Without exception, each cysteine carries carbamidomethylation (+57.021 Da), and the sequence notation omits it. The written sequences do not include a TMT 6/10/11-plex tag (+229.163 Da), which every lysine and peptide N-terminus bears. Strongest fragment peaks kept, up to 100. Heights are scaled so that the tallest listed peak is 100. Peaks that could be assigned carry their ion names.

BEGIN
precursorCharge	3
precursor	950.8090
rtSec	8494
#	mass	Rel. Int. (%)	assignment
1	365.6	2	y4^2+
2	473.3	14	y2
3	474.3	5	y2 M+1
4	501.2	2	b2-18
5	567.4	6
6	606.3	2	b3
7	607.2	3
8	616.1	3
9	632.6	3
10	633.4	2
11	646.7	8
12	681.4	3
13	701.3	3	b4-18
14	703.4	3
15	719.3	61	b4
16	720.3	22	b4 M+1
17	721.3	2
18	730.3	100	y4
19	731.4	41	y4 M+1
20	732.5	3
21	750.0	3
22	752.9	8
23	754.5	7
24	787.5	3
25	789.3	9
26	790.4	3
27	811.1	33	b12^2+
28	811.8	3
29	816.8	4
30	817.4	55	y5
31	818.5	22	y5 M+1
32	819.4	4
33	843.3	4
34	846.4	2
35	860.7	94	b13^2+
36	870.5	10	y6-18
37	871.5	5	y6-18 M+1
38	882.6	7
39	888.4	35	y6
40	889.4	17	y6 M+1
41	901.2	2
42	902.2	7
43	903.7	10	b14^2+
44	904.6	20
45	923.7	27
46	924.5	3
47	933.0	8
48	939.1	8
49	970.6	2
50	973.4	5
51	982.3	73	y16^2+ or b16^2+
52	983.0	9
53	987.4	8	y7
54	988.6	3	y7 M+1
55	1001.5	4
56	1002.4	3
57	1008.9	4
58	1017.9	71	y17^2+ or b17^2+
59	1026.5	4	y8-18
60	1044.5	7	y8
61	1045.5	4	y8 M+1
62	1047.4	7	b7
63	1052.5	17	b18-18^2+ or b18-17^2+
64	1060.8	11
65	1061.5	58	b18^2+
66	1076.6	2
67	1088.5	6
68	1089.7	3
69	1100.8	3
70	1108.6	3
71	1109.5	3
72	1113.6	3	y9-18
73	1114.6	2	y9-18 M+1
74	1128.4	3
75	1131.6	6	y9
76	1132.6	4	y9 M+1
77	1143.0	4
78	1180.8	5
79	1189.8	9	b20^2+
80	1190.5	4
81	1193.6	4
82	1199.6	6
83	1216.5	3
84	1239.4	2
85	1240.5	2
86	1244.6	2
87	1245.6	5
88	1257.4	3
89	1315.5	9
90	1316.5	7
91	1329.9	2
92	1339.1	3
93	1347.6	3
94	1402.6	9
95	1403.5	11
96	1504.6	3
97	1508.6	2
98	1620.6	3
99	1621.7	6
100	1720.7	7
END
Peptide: CESIPACTTEELVSGVASPCPK
P(correct): 99%
Modified residues: only the fixed ones | Elemental formula: C114[13C]8H202N28[15N]2O41S3 | Share of listed intensity explained: 71% | Bonds covered: 11 of 21 | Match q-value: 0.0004 | Source protein: CASP8-associated protein 2 (CASP8AP2, Q9UKL3) | Residues: 1351-1372 | Protein's organism: Homo sapiens | Residues the ladder does not order: C1-S3, P5-C7, T8-L12, P19-C20, P21-K22

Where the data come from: The sample comes from Homo sapiens. The sample: run type: fraction series; strain: Jurkat; material: cells; health: T-cell acute lymphoblastic leukemia cell line; time: 4 hours; tmt channels: vehicle (DMSO) x3, ALV1 1 µM, ALV2 1 µM; fraction: 2. Proteins were cut into peptides with trypsin. These are CID spectra acquired on Orbitrap Fusion Lumos. Fragments were measured at unit resolution, so match them within 0.5 m/z.